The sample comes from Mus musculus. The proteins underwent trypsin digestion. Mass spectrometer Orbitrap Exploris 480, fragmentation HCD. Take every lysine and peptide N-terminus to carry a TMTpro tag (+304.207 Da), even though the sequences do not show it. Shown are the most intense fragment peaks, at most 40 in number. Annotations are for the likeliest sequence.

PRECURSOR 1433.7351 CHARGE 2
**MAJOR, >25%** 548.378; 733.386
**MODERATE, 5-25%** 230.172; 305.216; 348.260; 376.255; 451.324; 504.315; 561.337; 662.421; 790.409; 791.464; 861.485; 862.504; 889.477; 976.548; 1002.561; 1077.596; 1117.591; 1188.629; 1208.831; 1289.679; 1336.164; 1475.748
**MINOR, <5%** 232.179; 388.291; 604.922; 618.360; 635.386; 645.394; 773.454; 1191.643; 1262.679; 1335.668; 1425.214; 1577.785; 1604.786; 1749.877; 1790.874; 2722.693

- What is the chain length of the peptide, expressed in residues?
  The peptide has 23 residues.

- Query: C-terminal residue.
  Lysine, written K.

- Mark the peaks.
  451.32 [y1 +K]; 548.38 [y2 +P]; 662.42 [y3 +N]; 791.46 [y4 +E]; 862.50 [y5 +A]; 976.55 [y6 +N]; 1077.60 [y7 +T]; 1191.64 [y8 +N]; 1262.68 [y9 +A]; 1577.79 [y12 +GEE]; 1749.88 [y14 +AT]; 376.26 [b1 +A]; 504.32 [b2 +Q]; 561.34 [b3 +G]; 618.36 [b4 +G]; 733.39 [b5 +D]; 790.41 [b6 +G]; 889.48 [b7 +V]; 1002.56 [b8 +L]; 1117.59 [b9 +D]; 1188.63 [b10 +A]; 1289.68 [b11 +T]; 1475.75 [b13 +GE]; 1604.79 [b14 +E]; 645.39 [y3-NH3]; 773.45 [y4-H2O]; 348.26 [a1]; 861.49 [a7]; 1425.21 [parent-NH3++]; 305.22 [whole tag]

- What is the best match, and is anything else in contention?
  AQGGDGVLDATGEEANTNAENPK
ID confidence: confident, 99%

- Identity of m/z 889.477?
  The peak at m/z 889.477 is b7: the first 7 residues (AQGGDGV), charge 1+.